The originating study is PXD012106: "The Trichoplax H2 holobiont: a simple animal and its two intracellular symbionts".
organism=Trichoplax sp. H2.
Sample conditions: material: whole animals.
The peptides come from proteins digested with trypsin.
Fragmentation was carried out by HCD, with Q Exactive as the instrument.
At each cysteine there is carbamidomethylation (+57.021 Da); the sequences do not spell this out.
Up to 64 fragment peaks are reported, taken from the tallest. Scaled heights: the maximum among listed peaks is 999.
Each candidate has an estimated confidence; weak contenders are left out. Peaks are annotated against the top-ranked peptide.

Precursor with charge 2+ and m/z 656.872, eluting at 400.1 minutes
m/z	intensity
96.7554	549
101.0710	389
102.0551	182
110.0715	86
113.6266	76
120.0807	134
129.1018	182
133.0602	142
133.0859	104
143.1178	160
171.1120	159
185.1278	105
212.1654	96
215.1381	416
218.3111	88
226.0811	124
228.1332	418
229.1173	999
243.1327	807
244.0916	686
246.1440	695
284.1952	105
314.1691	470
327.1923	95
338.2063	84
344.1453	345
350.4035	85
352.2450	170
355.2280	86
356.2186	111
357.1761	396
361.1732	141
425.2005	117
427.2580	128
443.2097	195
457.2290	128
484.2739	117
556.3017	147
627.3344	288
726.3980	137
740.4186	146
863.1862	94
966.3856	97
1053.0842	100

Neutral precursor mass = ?
1311.729 Da, i.e. (m/z − 1.00728) × 2.

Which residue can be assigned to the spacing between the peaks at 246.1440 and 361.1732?
Gap of 115.0292 observed, consistent with residue mass 115.0269 for aspartate (D).

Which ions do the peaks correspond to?
y2 +QV = 246.1440, y3 +D = 361.1732, b2 +IE = 243.1327, b3 +I = 356.2186, b5 +EA = 556.3017, b7 +IA = 740.4186, y2-18 = 228.1332, y2-17 = 229.1173, y3-17 = 344.1453, y4-17 = 457.2290, y6-17 = 627.3344, b3-18 = 338.2063, a2 = 215.1381, internal AV-28 = 143.1178, internal AV = 171.1120, internal AI = 185.1278, internal DQ = 244.0916, internal IAV = 284.1952, internal IEA = 314.1691, internal LDQ = 357.1761, internal IEAI = 427.2580, immonium Q = 101.0710, immonium E = 102.0551

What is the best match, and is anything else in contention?
IEIEAIAVLDQV
Assignment confidence: 0.98

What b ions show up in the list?
b2, b3, b5 and b7.

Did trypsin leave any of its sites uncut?
None present.

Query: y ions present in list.
y2 and y3.